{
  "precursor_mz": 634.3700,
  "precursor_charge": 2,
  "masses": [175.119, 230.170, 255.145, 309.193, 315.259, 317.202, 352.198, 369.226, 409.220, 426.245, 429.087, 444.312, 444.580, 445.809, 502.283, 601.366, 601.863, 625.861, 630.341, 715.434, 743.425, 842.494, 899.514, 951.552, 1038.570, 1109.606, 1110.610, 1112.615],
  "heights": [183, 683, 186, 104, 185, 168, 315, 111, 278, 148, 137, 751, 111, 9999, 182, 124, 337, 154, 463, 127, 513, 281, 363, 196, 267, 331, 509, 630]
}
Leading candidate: (tmt)-SGQQIVGPPR, firm, 99%
PTMs: a TMT 6/10/11-plex tag on the N-terminus
Elemental formula: C52[13C]4H95N16[15N]O16
Bonds covered: 7 of 9
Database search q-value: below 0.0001
Source protein: NSFL1 cofactor p47 (Nsfl1c, O35987)
Protein's organism: Rattus norvegicus
Neutral mass: 1266.725 Da
Order taken from the database: G2-Q3
Assignments:
- 175.119: y_1 +R
- 369.226: y_3 +PP
- 426.245: y_4 +G
- 317.202: b_1 +(tmt)-S
- 502.283: b_3 +GQ
- 630.341: b_4 +Q
- 743.425: b_5 +I
- 842.494: b_6 +V
- 899.514: b_7 +G
- 255.145: y_2-NH3
- 352.198: y_3-NH3
- 409.220: y_4-NH3
- 715.434: a_5
- 625.861: precursor-NH3^2
- 230.170: whole tag

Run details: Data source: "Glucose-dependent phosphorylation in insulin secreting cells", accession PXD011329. Organism(s): Rattus norvegicus. The sample was digested using trypsin. Instrument of acquisition: LTQ Orbitrap Elite.